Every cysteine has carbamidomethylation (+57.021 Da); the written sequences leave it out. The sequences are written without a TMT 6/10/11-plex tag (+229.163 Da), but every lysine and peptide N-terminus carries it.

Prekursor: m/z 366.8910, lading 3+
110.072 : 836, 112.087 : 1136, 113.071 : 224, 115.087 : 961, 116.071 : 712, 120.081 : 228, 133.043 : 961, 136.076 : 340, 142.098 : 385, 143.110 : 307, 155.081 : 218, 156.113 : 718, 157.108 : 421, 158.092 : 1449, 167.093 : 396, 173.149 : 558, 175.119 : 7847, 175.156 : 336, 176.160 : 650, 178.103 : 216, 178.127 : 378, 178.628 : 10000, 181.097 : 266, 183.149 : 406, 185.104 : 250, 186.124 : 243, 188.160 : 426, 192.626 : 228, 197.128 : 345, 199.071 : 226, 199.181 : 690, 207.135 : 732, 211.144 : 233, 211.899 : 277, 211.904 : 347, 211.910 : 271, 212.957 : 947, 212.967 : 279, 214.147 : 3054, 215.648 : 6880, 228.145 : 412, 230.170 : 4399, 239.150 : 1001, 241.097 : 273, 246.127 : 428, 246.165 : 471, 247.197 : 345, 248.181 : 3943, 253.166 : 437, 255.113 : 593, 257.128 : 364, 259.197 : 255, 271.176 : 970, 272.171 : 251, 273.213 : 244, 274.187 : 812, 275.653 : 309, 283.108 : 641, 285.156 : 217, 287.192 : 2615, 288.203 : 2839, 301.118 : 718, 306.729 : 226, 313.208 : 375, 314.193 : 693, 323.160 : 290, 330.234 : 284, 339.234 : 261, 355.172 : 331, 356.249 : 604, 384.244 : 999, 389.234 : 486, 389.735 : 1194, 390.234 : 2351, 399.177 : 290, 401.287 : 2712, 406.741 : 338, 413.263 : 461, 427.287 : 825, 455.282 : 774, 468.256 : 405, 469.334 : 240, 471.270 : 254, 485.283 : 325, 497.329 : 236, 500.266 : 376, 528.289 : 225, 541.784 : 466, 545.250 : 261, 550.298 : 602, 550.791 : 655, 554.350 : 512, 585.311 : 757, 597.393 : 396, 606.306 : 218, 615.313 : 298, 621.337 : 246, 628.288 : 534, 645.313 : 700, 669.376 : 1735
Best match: GPLGDVRR
ID confidence: 98%
Other candidates: -
Calculated monoisotopic mass: 1097.6508 Da; Backbone bonds with an ion: 6 of 7; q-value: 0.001; From protein: Photosystem II protein PsbQ (Synpcc7942_1678, Q31ML1); Location: 108-115; Precursor neutral mass: 1097.651 Da; Order not fixed by the main ion series: V6-R7
Explained peaks: 175.119 y1 | 215.648 y3++ | 230.170 intact tag | 287.192 b1 | 669.376 b5 | 158.092 y1-NH3 | 112.087 imm R-NH3 | 384.244 b2 | 585.311 y5-NH3 | 207.135 y3-NH3++ | 314.193 y2-NH3 | 356.249 a2 | 554.350 b4 | 413.263 y3-NH3 | 157.108 y1-H2O | 313.208 y2-H2O | 406.741 y7++ | 259.197 a1 | 469.334 a3 | 497.329 b3 | 528.289 y4-NH3

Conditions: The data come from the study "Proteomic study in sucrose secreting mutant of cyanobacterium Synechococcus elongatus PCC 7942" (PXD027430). Source organism: Synechococcus elongatus PCC 7942 = FACHB-805. Protein pellets digested with trypsin in ammonium bicarbonate/trifluoroethanol after TCEP/iodoacetamide; C18 StageTip cleanup; TMT labelling, pooled, SepPak cleanup; nanoLC C18 125 min gradient; Q Exactive HF-X, top-10 HCD. The sample: strain: PCC 7942. Proteolysis was carried out with trypsin.